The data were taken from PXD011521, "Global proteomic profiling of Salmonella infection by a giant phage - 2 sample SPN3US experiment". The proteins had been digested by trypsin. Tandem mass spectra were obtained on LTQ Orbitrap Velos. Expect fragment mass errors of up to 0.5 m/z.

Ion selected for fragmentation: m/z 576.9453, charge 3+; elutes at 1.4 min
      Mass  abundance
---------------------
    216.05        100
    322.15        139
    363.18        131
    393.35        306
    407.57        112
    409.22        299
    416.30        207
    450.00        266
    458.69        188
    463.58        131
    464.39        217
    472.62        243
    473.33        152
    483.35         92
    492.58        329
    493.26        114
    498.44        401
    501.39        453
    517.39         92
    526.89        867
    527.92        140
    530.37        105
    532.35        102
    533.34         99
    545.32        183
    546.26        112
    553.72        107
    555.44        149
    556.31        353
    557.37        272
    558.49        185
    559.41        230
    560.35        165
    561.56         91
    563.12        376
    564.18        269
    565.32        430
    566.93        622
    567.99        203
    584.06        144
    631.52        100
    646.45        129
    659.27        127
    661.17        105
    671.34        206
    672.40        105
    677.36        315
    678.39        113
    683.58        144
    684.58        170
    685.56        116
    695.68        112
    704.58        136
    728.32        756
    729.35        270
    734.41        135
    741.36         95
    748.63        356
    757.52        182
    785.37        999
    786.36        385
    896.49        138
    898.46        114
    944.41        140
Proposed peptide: TNFSLNGPLGGDFSFR
Confidence: very high, 99%
Modified residues: none
Elemental formula: C78H113N21O24
Monoisotopic mass: 1727.8267 Da
Mass error: -7.3 ppm
Cleavages seen: 12 of 15
Observed mass: 1727.814 Da
Fragment matches:
* 216.05 = b2
* 322.15 = y2
* 363.18 = b3
* 393.35 = y7^2
* 409.22 = y3
* 416.30 = b8^2
* 450.00 = y8^2
* 498.44 = y9^2
* 501.39 = b10^2
* 526.89 = y10^2
* 545.32 = b5-H2O
* 556.31 = y4
* 584.06 = y11^2
* 671.34 = y5
* 672.40 = y5 iso1
* 677.36 = b6
* 678.39 = b6 iso1
* 704.58 = b14^2
* 728.32 = y6
* 729.35 = y6 iso1
* 734.41 = b7
* 757.52 = y14^2
* 785.37 = y7
* 786.36 = y7 iso1
* 898.46 = y8
* 944.41 = b9